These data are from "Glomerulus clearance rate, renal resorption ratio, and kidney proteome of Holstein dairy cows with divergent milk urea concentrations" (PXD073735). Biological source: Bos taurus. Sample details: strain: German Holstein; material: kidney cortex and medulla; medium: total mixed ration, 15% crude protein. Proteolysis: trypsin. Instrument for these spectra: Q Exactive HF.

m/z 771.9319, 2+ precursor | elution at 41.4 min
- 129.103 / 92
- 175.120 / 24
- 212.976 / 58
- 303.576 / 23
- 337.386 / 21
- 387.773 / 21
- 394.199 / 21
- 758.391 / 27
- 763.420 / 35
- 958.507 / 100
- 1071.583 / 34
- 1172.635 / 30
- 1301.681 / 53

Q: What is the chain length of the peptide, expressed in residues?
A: Residues: 13.

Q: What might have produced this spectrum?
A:
* KLETLSLNNNQLR (99%)

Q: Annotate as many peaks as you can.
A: y8 = 958.507, y11 = 1301.681, p-NH3^2 = 763.420, y9 = 1071.583, y10 = 1172.635, y6 = 758.391, y1 = 175.120

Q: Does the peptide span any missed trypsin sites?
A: It contains 1, located after K1.

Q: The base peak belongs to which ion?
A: For m/z 958.507, the assignment is y8: the last 8 residues (SLNNNQLR), charge 1+.

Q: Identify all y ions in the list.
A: y1, y6, y8, y9, y10 and y11.